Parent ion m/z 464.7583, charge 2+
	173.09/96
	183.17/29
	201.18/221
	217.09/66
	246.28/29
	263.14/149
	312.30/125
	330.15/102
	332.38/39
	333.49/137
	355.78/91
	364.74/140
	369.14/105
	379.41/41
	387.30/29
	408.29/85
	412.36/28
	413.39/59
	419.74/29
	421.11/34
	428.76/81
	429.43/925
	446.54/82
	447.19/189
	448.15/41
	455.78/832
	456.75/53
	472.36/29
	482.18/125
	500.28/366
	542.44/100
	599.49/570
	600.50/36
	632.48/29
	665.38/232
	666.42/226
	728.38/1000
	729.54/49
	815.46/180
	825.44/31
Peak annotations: 332.38 [y_3], 429.43 [y_4], 542.44 [y_5], 599.49 [y_6], 728.38 [y_7], 364.74 [y_7++], 815.46 [y_8], 408.29 [y_8++], 201.18 [b_2], 330.15 [b_3], 387.30 [b_4], 500.28 [b_5], 412.36 [y_4-NH3], 355.78 [y_7-H2O++], 183.17 [b_2-H2O], 312.30 [b_3-H2O], 369.14 [b_4-H2O], 173.09 [a_2], 472.36 [a_5], 455.78 [parent-H2O++], 600.50 [y_6 isotope], 729.54 [y_7 isotope]
Candidate peptides:
1. LSEGLPNAK | near certain, 99%
Theoretical neutral mass: 927.5025 Da; Precursor mass error: -0.5 ppm; Share of listed intensity explained: 76%

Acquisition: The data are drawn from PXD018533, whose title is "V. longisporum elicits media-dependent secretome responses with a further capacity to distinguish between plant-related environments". Material from Verticillium longisporum was analysed. Sample conditions: strain: Vl43; material: culture supernatant (exoproteome); medium: simulated xylem medium; time: 4 days in test medium after 4 days pre-culture. The peptides result from digestion with trypsin. Fragment spectra were generated by CID and measured on LTQ Orbitrap Velos. MS2 resolution: low (0.5 m/z tolerance).